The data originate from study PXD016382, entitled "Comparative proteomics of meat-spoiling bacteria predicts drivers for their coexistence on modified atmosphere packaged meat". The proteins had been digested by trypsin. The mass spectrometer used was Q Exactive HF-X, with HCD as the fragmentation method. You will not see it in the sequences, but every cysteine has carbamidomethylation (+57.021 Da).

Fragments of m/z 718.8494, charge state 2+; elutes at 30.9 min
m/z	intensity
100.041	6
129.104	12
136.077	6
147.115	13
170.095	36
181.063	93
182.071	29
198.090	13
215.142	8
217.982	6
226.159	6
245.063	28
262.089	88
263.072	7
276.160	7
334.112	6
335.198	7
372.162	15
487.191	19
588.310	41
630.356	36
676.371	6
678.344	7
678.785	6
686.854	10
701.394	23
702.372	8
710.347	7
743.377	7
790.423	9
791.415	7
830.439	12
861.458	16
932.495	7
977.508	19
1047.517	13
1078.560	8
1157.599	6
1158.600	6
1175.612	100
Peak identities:
y1-H2O	129.104
y1	147.115
b2-CH4SO	198.090
internal-PK	226.159
b2-NH3	245.063
b2	262.089
y2	276.160
y10++	588.310
y5	630.356
parent-CH4SO++	686.854
y6	701.394
y7	830.439
y8	977.508
y9	1078.560
y10-H2O	1157.599
y10-H2O isotope	1158.600
y10	1175.612
Proposed sequence: NM[Oxidation]PTFEAPKEEK, probability 99%
Formula: C62H97N15O22S
Error: +13.2 ppm
Matched intensity: 57%
Bond coverage: 8 of 11
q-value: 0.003
Precursor neutral mass: 1435.684 Da
Apparently also in the isolation window: EIM[Oxidation]DAANNTGSAVK, charge 2, m/z 718.85; its peaks: y7 676.371, y8 790.423, y9 861.458, y10 932.495, y11 1047.517